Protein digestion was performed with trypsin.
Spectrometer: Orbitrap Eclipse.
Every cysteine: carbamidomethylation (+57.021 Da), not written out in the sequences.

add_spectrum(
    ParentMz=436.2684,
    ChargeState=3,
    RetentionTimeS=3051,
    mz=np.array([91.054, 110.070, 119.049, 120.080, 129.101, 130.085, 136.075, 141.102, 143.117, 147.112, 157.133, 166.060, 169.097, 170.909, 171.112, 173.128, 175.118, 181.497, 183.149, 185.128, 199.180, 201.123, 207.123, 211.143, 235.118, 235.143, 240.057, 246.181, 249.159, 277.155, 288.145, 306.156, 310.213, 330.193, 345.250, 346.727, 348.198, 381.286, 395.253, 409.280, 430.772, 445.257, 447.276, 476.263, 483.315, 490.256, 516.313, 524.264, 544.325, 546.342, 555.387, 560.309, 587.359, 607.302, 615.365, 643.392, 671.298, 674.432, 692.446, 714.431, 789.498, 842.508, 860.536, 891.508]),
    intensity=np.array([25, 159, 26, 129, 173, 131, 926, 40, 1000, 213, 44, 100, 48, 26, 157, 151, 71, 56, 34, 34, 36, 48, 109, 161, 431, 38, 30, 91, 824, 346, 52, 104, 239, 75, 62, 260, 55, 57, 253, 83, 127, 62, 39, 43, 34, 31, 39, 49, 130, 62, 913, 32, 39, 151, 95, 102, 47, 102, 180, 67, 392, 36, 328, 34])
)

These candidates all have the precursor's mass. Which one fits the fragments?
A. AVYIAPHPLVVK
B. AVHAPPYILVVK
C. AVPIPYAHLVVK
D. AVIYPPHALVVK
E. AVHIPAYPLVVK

Option A, AVYIAPHPLVVK.

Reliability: 0.99
Labelled peaks: [(110.070, "imm(H)"), (129.101, "y1-H2O"), (130.085, "y1-NH3"), (136.075, "imm(Y)"), (141.102, "int AP-CO"), (143.117, "a2"), (147.112, "y1"), (157.133, "int IA-CO"), (169.097, "int AP"), (171.112, "b2"), (173.128, "y3++"), (183.149, "int PL-CO"), (185.128, "int IA"), (207.123, "int PH-CO"), (211.143, "int PL"), (235.118, "int PH"), (246.181, "y2"), (249.159, "int YI-CO"), (277.155, "int YI"), (306.156, "int APH"), (310.213, "int PLV"), (345.250, "y3"), (346.727, "y6++"), (395.253, "y7++"), (409.280, "int PLVV"), (430.772, "y8++"), (445.257, "int PHPL"), (544.325, "int PHPLV"), (555.387, "y5"), (643.392, "int PHPLVV"), (692.446, "y6"), (789.498, "y7"), (860.536, "y8")]